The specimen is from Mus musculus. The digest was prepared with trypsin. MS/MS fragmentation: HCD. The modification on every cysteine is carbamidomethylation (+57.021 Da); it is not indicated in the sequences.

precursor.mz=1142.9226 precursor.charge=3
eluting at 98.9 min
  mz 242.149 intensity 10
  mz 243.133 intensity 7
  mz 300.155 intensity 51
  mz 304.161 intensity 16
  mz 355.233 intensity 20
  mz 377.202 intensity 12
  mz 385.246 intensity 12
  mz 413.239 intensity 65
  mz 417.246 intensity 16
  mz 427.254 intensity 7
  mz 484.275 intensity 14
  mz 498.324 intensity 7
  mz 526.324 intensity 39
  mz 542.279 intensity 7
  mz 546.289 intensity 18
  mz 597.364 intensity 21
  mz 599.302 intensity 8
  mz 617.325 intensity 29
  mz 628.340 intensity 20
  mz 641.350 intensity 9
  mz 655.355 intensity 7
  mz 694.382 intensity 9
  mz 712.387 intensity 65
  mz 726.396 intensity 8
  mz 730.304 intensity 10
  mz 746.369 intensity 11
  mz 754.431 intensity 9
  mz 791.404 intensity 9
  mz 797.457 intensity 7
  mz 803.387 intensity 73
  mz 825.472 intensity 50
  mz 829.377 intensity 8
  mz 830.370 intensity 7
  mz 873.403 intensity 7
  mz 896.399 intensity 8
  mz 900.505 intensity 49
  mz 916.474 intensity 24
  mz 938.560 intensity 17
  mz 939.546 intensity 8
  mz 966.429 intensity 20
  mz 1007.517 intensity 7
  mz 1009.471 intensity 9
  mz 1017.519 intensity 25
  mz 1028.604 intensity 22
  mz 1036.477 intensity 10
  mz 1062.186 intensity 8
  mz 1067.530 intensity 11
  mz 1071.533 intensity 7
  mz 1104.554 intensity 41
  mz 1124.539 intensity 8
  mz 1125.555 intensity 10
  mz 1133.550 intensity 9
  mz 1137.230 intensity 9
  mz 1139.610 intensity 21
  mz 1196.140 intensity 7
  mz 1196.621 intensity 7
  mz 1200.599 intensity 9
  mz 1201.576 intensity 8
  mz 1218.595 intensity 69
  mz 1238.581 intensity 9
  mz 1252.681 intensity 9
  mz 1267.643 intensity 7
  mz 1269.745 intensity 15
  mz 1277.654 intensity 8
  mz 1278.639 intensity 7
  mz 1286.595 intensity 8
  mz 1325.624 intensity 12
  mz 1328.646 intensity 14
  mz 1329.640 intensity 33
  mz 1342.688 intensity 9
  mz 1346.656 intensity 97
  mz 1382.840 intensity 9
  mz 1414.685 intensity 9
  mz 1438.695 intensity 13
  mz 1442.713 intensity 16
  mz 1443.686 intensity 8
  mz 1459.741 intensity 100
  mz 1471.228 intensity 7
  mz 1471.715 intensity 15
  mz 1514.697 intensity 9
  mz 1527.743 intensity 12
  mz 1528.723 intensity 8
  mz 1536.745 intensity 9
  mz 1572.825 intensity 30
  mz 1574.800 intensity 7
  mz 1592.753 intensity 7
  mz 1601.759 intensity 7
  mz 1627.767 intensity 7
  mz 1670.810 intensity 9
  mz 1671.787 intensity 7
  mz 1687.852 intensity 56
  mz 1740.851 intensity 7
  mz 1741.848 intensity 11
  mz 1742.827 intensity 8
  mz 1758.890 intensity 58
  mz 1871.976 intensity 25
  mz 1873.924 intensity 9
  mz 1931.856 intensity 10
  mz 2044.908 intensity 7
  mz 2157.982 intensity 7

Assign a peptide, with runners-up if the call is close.
ILQMEEEYIHQLCEDIIQLKPDVVITEK 99%

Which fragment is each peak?
y(8) at 900.505, y(9) at 1028.604, y(19) 2+ at 1139.610, b(3) at 355.233, b(15) 2+ at 966.429, y(11) at 1269.745, y(3) at 377.202, b(12) at 1527.743, y(26) 3+ at 1067.530, b(15) at 1931.856, b(8) at 1036.477, y(12) at 1382.840, y(25) 2+ at 1536.745, b(11) at 1414.685, precursor-NH3 3+ at 1137.230, b(10) at 1286.595, b(17) at 2157.982, b(16) at 2044.908, y(20) 2+ at 1196.140, b(7) at 873.403, y(24) 2+ at 1471.228, y(14)-NH3 2+ at 797.457